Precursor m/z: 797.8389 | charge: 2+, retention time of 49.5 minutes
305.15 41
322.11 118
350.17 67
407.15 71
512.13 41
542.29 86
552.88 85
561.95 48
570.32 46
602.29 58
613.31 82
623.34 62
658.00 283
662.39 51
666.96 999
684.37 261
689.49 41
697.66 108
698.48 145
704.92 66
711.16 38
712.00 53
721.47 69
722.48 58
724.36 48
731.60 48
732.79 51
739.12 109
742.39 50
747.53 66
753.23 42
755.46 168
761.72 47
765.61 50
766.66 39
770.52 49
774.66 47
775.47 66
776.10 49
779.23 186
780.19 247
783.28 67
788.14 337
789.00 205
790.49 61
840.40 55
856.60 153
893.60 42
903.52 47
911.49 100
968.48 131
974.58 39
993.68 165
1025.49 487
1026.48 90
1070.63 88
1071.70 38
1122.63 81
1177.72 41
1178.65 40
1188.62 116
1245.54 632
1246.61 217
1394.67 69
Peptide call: WYGYGPEETYSDK, almost certain
Modifications: none | Molecular formula: C74H95N15O25 | Mass error: +0.6 ppm | Matched intensity: 28% | Bonds covered: 7 of 12 | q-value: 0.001 | From protein: Beta-galactosidase (SAMN02745229_02533, A0A1M5ZPK9) | Location: 953-965 | Organism: Butyrivibrio fibrisolvens | Precursor neutral mass: 1593.663 Da | Order taken from the database: P6-E7, T9-K13
Assignments: 322.11: a2, 350.17: b2, 407.15: b3, 542.29: a4, 570.32: b4, 613.31: y5, 623.34: y11++, 704.92: y12++, 742.39: y6, 968.48: y8, 1025.49: y9, 1026.48: y9 isotope, 1188.62: y10, 1245.54: y11

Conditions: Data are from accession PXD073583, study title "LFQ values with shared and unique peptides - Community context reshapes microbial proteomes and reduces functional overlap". Sample conditions: medium: YCFA medium. Protease used: trypsin. Frag. method: CID. Fragment masses are of low resolution, good to about 0.5 m/z.